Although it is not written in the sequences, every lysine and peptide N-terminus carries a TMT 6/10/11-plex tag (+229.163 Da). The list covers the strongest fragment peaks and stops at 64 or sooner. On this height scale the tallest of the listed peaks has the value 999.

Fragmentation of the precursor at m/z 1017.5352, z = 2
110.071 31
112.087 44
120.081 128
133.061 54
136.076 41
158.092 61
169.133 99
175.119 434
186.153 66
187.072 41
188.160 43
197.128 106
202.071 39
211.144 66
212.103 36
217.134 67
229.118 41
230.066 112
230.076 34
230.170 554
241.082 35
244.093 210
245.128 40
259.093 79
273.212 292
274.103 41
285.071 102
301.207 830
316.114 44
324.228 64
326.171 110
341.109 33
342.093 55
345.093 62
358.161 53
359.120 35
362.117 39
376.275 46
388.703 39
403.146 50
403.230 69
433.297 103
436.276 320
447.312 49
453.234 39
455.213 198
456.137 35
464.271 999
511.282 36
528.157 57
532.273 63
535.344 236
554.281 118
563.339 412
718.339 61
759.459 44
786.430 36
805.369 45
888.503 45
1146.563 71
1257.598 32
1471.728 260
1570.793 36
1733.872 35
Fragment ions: 175.119 y1 +R, 403.230 y3 +ID, 532.273 y4 +E, 718.339 y6 +GE, 805.369 y7 +S, 1146.563 y10 +EVL, 1471.728 y13 +PVE, 1570.793 y14 +V, 1733.872 y15 +Y, 301.207 b1 +A, 464.271 b2 +Y, 563.339 b3 +V, 759.459 b5 +PV, 888.503 b6 +E, 158.092 y1-NH3, 1257.598 y11-H2O, 273.212 a1, 436.276 a2, 535.344 a3, 169.133 int. VP-CO, 187.072 int. GE, 197.128 int. VP, 229.118 int. VE, 241.082 int. EE-H2O, 259.093 int. EE, 274.103 int. SGE, 316.114 int. GEE, 326.171 int. PVE, 358.161 int. VEE, 403.146 int. SGEE, 455.213 int. PVEE, 554.281 int. PVEEV, 112.087 Imm-R-NH3, 136.076 Imm-Y, 230.170 cleaved tag
Proposed peptide: AYVPVEEVLSGEEIDR (confident)
Monoisotopic mass: 2033.0520 Da
Matched intensity: 77%
Source protein: Phospholipase D (KIW84_058313, A0A9D4X3I6)
Species: Pisum sativum
Order not fixed by the main ion series: P4-V5, E7-L9, G11-E12, I14-D15

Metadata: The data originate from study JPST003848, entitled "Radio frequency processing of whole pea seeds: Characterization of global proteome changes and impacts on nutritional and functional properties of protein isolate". Taxon: Lathyrus oleraceus subsp. oleraceus. Experimental condition: material: seed protein isolate. Peptides were generated by digestion with trypsin. Recorded with HCD fragmentation (instrument: Q Exactive).